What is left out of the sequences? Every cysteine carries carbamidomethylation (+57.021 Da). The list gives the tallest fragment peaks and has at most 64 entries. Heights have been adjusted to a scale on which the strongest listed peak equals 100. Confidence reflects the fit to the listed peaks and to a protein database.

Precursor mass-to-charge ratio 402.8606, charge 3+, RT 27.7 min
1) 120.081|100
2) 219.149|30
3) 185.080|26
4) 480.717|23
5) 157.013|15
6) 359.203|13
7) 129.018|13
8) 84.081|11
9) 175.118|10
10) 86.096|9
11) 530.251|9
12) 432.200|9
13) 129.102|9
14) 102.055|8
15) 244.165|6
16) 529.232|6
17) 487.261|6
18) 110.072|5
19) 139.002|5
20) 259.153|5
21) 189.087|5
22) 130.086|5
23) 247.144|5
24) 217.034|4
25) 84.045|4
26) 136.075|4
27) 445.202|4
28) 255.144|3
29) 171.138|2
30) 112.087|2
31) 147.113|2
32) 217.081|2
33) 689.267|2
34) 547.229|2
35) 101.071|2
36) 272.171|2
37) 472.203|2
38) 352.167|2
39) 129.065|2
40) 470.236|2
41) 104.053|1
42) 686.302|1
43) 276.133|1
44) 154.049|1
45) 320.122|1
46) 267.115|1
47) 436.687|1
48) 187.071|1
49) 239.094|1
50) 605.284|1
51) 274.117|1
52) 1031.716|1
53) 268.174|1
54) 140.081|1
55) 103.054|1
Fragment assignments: y1 +R at 175.118, y2 +P at 272.171, y3 +C at 432.200, y4 +D at 547.229, y4^2+ at 274.117, y5^2+ +R at 352.167, y7^2+ +GE at 445.202, y8^2+ +A at 480.717, y9^2+ +V at 530.251, b2 +FV at 247.144, y2-NH3 at 255.144, y5-NH3 at 686.302, y7-NH3^2+ at 436.687, y8-NH3^2+ at 472.203, a2 at 219.149, internal AG-CO at 101.071, internal AG at 129.065, internal GE at 187.071, imm(E-H2O) at 84.045, imm(E) at 102.055, imm(R-NH3) at 112.087, imm(F) at 120.081
Putative peptide: FVAGERDCPR 0.99
PTMs: only the fixed ones | Calculated monoisotopic mass: 1205.5611 Da | Intensity explained: 56% | Protein's organism: Homo sapiens | Measured neutral mass: 1205.560 Da | Order not fixed by the main ion series: G4-E5

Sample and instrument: Organism(s): Homo sapiens. Sample details: material: cultured cells; fraction: HILIC fraction 12. The proteins were cleaved with trypsin. Ions fragmented via HCD.